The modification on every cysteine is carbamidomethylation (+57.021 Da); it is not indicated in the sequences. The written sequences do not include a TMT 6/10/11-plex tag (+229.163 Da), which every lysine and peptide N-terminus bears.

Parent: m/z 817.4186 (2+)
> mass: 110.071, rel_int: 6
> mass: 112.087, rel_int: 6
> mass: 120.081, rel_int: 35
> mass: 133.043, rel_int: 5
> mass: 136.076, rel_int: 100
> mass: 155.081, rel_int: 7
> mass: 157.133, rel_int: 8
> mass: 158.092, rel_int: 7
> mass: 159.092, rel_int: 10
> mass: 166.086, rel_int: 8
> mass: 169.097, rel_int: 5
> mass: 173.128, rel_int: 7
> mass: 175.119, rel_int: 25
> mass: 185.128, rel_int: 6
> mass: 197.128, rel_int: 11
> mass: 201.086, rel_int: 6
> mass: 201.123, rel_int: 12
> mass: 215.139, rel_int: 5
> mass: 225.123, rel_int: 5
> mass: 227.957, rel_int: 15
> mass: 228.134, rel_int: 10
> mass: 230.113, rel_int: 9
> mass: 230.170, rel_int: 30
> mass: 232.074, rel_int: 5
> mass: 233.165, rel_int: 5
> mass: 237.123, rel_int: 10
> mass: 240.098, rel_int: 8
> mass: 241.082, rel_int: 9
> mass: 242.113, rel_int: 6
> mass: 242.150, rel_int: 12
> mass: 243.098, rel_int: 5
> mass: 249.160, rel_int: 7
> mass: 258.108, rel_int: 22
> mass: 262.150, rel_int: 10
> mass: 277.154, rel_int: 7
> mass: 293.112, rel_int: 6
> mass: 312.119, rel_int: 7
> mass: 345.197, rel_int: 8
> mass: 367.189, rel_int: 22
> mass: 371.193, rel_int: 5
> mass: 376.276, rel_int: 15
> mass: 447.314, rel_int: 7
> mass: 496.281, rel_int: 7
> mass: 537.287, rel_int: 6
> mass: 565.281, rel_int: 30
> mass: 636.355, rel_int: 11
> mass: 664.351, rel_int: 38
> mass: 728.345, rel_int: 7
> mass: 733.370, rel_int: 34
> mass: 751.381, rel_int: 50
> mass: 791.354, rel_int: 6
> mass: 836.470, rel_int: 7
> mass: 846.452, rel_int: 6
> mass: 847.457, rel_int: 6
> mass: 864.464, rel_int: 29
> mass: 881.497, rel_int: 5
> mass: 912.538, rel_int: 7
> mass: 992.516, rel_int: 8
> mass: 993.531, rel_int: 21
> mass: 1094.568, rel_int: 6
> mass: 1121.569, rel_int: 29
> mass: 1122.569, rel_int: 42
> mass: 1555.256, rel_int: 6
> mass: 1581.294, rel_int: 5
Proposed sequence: DGYVSLQEYIAF
Confidence: 99%
Modifications: only the fixed ones
Formula: C74[13C]4H113N14[15N]O23
Error: -0.7 ppm
Protein: Spectrin alpha chain (alpha-Spec, P13395)
Position in protein: 2325-2336
Measured neutral mass: 1632.823 Da
Specificity: one end was not made by the enzyme
Residues whose order the peaks leave open: G2-Y3, Y9-I10
Matched peaks: 136.076 = imm Y, 751.381 = b(5), 664.351 = b(4), 120.081 = imm F, 733.370 = b(5)-18, 565.281 = b(3), 230.170 = whole tag, 1121.569 = b(8), 864.464 = b(6), 258.108 = internal-QE, 242.150 = internal-LQ, 201.123 = internal-SL, 636.355 = a(4), 237.123 = y(2), 230.113 = internal-QE-28, 157.133 = internal-IA-28, 992.516 = b(7), 240.098 = internal-QE-18, 166.086 = y(1), 345.197 = b(1), 836.470 = a(6), 173.128 = internal-SL-28, 249.160 = internal-YI-28, 277.154 = internal-YI, 847.457 = b(6)-18 iso1, 185.128 = internal-IA, 846.452 = b(6)-18, 537.287 = a(3), 293.112 = internal-EY, 371.193 = internal-LQE

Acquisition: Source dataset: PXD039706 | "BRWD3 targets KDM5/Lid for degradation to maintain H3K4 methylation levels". The sample was prepared from Drosophila melanogaster. Recorded for this sample: material: embryos; time: 18-24 h after egg laying; extract: anti-HA immunoprecipitation; mixed conditions: BRWD3-HA IP and Oregon-R control IP, 3 replicates each. Proteins were digested with trypsin. Spectra from Orbitrap Fusion, fragmentation method HCD.